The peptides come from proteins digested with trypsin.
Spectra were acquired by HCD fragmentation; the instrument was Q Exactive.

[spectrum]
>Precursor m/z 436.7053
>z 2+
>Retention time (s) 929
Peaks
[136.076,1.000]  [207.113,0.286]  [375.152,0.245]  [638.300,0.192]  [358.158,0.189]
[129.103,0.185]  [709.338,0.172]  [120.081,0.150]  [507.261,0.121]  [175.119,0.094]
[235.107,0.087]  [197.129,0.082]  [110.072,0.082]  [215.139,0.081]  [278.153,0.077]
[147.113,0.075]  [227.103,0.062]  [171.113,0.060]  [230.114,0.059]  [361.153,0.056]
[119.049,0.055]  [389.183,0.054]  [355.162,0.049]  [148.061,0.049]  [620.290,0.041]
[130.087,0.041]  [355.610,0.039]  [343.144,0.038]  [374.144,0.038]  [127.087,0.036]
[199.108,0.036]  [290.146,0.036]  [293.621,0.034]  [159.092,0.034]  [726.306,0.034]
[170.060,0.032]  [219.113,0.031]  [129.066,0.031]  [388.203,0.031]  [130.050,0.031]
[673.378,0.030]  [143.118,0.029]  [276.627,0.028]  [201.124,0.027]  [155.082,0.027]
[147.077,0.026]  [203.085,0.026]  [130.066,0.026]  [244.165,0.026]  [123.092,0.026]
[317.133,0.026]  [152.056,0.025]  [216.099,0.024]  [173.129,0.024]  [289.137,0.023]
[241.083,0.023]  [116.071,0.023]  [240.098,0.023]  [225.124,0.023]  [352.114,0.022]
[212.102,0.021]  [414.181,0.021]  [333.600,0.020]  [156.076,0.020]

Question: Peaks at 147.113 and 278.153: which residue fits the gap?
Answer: The interval measures 131.040 and matches methionine (M), residue mass 131.040.

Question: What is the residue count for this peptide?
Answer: The peptide has 7 residues.

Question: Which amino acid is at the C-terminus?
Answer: Lysine [K].

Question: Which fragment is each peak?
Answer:
y1: 147.113
y2: 278.153
y4: 507.261
y5: 638.300
y6: 709.338
b2: 235.107
y1-H2O: 129.103
y1-NH3: 130.087
y3-H2O: 388.203
y3-NH3: 389.183
y5-H2O: 620.290
a2: 207.113
internal AM: 203.085
internal TQ-H2O: 212.102
internal TQ: 230.114
internal MTQ-H2O: 343.144
internal MTQ: 361.153
imm(Y): 136.076

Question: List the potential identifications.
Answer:
1. YAMTQMK (98%)